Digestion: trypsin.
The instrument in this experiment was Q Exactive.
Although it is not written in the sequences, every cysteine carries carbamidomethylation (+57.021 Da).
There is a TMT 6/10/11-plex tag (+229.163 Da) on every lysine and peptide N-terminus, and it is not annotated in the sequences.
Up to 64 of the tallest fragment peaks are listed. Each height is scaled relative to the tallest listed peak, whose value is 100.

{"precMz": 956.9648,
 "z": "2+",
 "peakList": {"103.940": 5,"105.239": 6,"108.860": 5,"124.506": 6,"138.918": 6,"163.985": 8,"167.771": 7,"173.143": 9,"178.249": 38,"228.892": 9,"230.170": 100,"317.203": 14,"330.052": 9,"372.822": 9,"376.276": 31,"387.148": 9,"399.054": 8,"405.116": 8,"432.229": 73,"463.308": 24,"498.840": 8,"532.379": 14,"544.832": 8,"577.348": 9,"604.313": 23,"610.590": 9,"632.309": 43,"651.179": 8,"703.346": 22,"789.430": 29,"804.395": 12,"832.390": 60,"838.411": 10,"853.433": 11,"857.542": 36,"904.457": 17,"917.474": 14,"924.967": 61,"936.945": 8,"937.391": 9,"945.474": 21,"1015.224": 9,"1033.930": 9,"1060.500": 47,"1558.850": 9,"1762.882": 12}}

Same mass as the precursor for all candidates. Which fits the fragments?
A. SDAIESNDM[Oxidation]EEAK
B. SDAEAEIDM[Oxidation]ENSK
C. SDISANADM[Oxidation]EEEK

Select B (SDAEAEIDM[Oxidation]ENSK). Ion types: b and y; matched: 3 for A, 11 for B and 3 for C.

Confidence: 99%
Interpreted peaks: 230.17: whole tag | 317.20: b1 | 376.28: y1 | 432.23: b2 | 463.31: y2 | 577.35: y3 | 604.31: a4 | 632.31: b4 | 703.35: b5 | 789.43: y5-CH4SO | 804.40: a6 | 832.39: b6 | 853.43: y5 | 904.46: y6-CH4SO | 917.47: a7 | 924.97: precursor-CH4SO 2+ | 945.47: b7 | 1060.50: b8